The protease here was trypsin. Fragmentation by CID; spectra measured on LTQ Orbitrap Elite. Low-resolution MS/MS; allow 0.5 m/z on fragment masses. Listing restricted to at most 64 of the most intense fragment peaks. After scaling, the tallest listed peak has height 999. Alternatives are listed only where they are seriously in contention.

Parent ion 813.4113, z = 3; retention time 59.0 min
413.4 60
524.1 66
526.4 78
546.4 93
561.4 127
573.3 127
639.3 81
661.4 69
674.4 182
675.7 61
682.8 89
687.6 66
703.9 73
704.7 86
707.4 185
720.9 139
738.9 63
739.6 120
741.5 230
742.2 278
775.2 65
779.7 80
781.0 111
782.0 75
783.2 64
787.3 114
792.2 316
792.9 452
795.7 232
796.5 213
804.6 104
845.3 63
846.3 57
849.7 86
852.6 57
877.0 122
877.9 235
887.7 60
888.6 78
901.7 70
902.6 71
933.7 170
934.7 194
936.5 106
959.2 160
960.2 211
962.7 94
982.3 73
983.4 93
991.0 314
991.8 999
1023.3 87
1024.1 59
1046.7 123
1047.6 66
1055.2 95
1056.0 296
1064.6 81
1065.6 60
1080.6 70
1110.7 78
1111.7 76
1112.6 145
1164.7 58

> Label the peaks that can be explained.
- 561.4: y5+
- 674.4: y6+ +I
- 936.5: y8+ +M[Oxidation]D
- 1064.6: y9+ +Q
- 738.9: y13++
- 795.7: y14++ +I
- 877.0: y15++ +Y
- 933.7: y16++ +L
- 991.0: y17++ +D
- 1055.2: y18++ +K
- 573.3: b5+
- 849.7: b7+ +LY
- 962.7: b8+ +I
- 983.4: b17++
- 1065.6: y9+ 13C

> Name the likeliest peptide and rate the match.
SELKDLYINQAVQM[Oxidation]DISGNRK
ID confidence: probable, 90%

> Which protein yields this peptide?
Small ribosomal subunit protein eS7y (RPS7B, Q9M885), residues 39 to 59.

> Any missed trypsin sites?
Missed cleavage count: 2; located after K4 and R20.